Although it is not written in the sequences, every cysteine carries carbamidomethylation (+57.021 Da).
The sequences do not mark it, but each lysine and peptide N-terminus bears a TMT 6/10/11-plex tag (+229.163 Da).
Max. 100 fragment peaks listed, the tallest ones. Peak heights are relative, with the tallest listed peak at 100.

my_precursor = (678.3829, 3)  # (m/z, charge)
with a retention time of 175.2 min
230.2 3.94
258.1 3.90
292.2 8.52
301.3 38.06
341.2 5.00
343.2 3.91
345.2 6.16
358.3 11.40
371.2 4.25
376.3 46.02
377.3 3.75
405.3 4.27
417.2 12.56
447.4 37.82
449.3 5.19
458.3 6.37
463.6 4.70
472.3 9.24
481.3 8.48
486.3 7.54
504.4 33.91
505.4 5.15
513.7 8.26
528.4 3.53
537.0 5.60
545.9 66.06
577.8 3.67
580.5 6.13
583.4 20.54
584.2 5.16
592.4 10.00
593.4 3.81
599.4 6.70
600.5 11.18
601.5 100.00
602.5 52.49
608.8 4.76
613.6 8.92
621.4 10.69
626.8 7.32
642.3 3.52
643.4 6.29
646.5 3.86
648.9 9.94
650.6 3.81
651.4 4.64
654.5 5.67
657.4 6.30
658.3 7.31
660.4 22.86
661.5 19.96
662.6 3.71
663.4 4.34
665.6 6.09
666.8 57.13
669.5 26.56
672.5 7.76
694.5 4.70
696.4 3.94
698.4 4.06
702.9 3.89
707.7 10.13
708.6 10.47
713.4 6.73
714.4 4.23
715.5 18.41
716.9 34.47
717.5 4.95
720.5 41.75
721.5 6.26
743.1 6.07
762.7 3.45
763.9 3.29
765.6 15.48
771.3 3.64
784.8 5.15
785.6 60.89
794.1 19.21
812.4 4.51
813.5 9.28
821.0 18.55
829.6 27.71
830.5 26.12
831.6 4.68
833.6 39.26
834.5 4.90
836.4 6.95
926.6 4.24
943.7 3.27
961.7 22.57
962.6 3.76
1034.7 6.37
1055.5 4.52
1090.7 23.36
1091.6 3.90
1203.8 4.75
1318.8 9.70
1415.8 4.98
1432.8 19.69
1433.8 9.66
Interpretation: N[Deamidated]IYVLQELDNPGAK, firm, 99%
Mods: deamidation on N1
Formula: C86[13C]8H151N19[15N]2O28
Theoretical neutral mass: 2032.1247 Da
Cleavages seen: 13 of 13
Protein: X-ray repair cross-complementing protein 6 (XRCC6, P12956)
Annotation: 601.5 is y4+, 545.9 is b7++, 376.3 is y1+, 720.5 is b4+, 833.6 is b5+, 301.3 is y4++, 447.4 is y2+, 716.9 is b10++, 504.4 is y3+, 829.6 is b13++, 830.5 is y6+, 1090.7 is b7+, 961.7 is b6+, 583.4 is y4-H2O+, 1432.8 is b10+, 794.1 is b12++, 715.5 is y5+, 765.6 is b11++, 358.3 is y5++ or y1-H2O+, 621.4 is b3+, 1318.8 is b9+, 1433.8 is b10+ isotope, 813.5 is y6-NH3+, 472.3 is y7++, 458.3 is b2+, 657.4 is y10++, 721.5 is b4+ isotope, 345.2 is b1+, 505.4 is y3+ isotope, 1415.8 is b10-NH3+, 834.5 is b5+ isotope, 1203.8 is b8+, 831.6 is y6+ isotope, 926.6 is y7-NH3+, 1091.6 is b7+ isotope, 962.6 is b6+ isotope, 377.3 is y1+ isotope

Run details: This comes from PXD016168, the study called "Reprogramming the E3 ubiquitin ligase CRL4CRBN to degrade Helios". Sample origin: Homo sapiens. Protein digestion was performed with trypsin. Instrument used: Orbitrap Fusion Lumos. Fragmentation used: CID. Fragment masses are of low resolution, good to about 0.5 m/z.